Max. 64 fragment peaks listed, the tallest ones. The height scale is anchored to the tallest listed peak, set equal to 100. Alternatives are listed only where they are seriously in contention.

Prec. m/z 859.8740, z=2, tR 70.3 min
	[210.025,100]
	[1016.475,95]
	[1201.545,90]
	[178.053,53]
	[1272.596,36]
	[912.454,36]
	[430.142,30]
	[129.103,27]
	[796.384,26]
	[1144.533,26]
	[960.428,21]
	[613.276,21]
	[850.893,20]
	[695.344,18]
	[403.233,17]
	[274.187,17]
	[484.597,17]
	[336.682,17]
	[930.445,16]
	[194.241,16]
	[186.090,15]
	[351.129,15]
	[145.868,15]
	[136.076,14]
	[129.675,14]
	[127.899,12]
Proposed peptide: MGSGNAGQGYTYEEVR
Estimated confidence: 0.99
Mods: none; Theoretical neutral mass: 1717.7366 Da; Cleavages seen: 8 of 15; Observed mass: 1717.733 Da
Peak annotations: {"274.187": "y2", "403.233": "y3", "695.344": "y5", "796.384": "y6", "1016.475": "y8", "1144.533": "y9", "1201.545": "y10", "1272.596": "y11", "430.142": "b5-NH3", "186.090": "int. NA", "136.076": "imm(Y)"}

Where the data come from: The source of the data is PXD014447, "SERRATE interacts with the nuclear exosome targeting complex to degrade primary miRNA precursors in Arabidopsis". The sample derives from Arabidopsis thaliana. Cleaved with trypsin. Spectrometer: Q Exactive.